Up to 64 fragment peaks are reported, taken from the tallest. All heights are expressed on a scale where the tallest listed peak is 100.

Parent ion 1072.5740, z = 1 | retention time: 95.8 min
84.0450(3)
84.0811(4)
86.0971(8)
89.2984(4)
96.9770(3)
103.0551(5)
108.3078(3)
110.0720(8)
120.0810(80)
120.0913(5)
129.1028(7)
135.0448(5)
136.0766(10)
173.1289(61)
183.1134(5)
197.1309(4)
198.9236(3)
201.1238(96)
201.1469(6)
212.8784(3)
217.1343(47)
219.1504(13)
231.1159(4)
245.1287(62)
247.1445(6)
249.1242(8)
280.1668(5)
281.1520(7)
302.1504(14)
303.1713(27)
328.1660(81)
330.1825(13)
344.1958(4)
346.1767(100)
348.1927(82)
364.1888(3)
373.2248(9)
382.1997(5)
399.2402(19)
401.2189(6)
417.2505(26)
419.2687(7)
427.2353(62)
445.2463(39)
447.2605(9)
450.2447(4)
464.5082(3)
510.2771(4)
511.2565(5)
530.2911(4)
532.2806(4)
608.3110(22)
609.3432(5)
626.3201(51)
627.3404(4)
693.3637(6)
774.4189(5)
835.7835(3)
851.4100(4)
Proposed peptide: SLFVPFTVY
Reliability: 98%
Mods: none
Molecular formula: C55H77N9O13
Monoisotopic mass: 1071.5641 Da
Backbone bonds with an ion: 5 of 8
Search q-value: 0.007
Protein: Lipid droplet-regulating VLDL assembly factor AUP1 (AUP1, Q9Y679)
Species: Homo sapiens
Precursor neutral mass: 1071.567 Da
Assignments: y2 at 281.1520, y3 at 382.1997, y5 at 626.3201, b2 at 201.1238, b3 at 348.1927, b4 at 447.2605, y3-H2O at 364.1888, y4-H2O at 511.2565, y5-H2O at 608.3110, b7-H2O at 774.4189, a2 at 173.1289, a4 at 419.2687, internal PFT-H2O at 328.1660, internal FVP at 344.1958, internal PFT at 346.1767, internal VPFT at 445.2463, imm L/I at 86.0971, imm F at 120.0810, imm Y at 136.0766

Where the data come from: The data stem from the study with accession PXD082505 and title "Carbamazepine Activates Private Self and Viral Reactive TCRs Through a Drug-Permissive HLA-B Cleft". Sample source (organism): Homo sapiens. The study asks whether carbamazepine changes the HLA class I peptide repertoire of risk and non-risk HLA-B alleles, as part of explaining allele- and T-cell receptor-dependent carbamazepine hypersensitivity. Monoallelic 721.221 cells expressing HLA-B*15:02, HLA-B*57:01, HLA-B*58:01 or a B*58:01 T45M/E46A mutant were cultured without drug, with carbamazepine or with abacavir. Their HLA-bound peptides were profiled by immunopeptidomics (MAPPs). Conditions of this sample: strain: 721.221 B-lymphoblastoid cell line (monoallelic HLA); material: cells; genotype: HLA-B*15:02; treatment: no drug; extract: HLA class I-bound peptides (W6/32 immunoprecipitation, acid elution). The spectra come from peptides that were not subjected to protease digestion. Fragmentation was carried out by HCD, with Orbitrap Fusion as the instrument.